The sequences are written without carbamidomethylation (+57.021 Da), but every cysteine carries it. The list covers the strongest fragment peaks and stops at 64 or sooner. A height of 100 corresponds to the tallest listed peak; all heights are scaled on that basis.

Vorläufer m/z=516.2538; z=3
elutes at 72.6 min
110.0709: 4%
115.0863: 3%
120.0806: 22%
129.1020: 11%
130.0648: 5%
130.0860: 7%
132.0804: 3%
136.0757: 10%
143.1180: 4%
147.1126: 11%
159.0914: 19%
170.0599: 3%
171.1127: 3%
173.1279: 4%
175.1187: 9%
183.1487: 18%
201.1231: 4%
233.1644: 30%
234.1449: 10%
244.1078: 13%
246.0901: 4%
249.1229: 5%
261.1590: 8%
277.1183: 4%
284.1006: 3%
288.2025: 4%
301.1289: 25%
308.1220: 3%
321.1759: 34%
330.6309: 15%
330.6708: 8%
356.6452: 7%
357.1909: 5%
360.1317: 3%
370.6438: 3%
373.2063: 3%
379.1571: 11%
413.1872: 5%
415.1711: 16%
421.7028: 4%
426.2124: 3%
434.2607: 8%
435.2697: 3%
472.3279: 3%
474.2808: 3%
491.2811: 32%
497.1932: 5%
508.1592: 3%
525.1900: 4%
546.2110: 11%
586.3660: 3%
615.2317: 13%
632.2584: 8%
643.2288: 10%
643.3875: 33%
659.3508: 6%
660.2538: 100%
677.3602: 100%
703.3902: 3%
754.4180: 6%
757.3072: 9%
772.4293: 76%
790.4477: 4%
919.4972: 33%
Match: YHNMNPIWGISSK [99%]
Modified residues: none | Error: -0.2 ppm | Share of listed intensity explained: 70% | Bonds covered: 11 of 12 | Order not fixed by the main ion series: Y1-H2
Fragment assignments:
imm. H: 110.0709
y1-H2O: 129.1020
y1-NH3: 130.0860
imm. Y: 136.0757
int. GI-CO: 143.1180
y1: 147.1126
imm. W: 159.0914
int. GI: 171.1127
int. IS-CO: 173.1279
int. IS: 201.1231
y2: 234.1449
int. WG: 244.1078
int. NM: 246.0901
b2: 301.1289
y3: 321.1759
b5(2+): 330.6309
y6-NH3(2+): 330.6708
int. IWG: 357.1909
int. NMN: 360.1317
b6-NH3(2+): 370.6438
b6(2+): 379.1571
b3: 415.1711
y4: 434.2607
y5: 491.2811
int. HNMN: 497.1932
b4: 546.2110
a5: 632.2584
b5-NH3: 643.2288
y6-H2O: 659.3508
b5: 660.2538
y6: 677.3602
b6: 757.3072
y7-H2O: 772.4293
y7: 790.4477

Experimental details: Experimental condition: organism: bacterioplankton community (unclassified bacteria); material: seawater, 0.2-3 µm filter fraction (free-living bacteria); setting: coastal North Sea, 1 m depth, spring phytoplankton bloom; time: sampling day 7; time of day: 9 pm (late); fraction: gel slice 19. Cleavage enzyme: trypsin. The mass spectrometer used was Q Exactive, with HCD as the fragmentation method.